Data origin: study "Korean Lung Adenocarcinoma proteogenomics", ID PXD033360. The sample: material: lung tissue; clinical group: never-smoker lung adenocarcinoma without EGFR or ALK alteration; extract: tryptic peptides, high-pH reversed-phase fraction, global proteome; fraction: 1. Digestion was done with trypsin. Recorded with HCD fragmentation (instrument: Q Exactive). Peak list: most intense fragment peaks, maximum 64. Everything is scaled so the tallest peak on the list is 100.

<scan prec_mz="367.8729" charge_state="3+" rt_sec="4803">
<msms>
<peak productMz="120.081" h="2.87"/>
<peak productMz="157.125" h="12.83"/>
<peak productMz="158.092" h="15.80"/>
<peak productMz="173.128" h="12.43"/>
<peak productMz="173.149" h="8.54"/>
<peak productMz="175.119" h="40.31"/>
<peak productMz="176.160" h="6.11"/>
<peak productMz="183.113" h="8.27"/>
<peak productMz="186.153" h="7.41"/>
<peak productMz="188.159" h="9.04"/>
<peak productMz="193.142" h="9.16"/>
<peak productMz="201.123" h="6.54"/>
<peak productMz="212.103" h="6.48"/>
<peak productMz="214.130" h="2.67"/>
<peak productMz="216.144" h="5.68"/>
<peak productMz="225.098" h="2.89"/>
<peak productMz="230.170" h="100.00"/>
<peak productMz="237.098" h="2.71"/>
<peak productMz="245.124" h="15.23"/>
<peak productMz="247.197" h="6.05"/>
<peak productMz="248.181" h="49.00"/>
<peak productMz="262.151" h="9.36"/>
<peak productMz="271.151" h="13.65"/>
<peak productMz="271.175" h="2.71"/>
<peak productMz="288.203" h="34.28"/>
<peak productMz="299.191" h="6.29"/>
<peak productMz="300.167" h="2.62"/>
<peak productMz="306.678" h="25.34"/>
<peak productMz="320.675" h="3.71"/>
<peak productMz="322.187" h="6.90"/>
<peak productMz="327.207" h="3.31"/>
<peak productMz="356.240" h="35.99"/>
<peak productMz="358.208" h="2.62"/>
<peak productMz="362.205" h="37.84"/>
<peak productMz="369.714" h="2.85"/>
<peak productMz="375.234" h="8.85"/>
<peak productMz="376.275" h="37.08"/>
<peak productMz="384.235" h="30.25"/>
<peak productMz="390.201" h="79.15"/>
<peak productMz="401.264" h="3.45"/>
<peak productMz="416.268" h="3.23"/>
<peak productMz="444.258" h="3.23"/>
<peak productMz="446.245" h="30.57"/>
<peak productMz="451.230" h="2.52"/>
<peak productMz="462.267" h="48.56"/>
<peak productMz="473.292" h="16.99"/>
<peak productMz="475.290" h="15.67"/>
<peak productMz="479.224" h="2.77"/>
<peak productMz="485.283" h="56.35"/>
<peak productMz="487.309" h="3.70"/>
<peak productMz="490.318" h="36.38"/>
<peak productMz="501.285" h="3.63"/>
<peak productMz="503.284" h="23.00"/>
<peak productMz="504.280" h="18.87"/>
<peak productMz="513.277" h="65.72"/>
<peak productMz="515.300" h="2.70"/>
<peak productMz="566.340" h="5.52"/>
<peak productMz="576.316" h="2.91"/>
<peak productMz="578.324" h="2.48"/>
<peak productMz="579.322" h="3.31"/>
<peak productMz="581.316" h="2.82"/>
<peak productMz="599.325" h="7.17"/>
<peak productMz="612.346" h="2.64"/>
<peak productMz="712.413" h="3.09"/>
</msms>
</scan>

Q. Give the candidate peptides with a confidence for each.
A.
  (tmt)-C(cam)LHSLSR [99%]

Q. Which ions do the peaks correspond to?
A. whole tag at 230.170; b1 at 390.201; y4 at 462.267; y1 at 175.119; a1 at 362.205; b2 at 503.284; y1-NH3 at 158.092; a2 at 475.290; y2-NH3 at 245.124; y2 at 262.151; y3 at 375.234; y5 at 599.325; b3²⁺ at 320.675; y4-H2O at 444.258; y6 at 712.413; y5-H2O at 581.316; a3 at 612.346; y5²⁺ at 300.167; y3-NH3 at 358.208

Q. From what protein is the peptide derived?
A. Armadillo repeat-containing protein 8 (ARMC8, Q8IUR7), residues 407 to 413.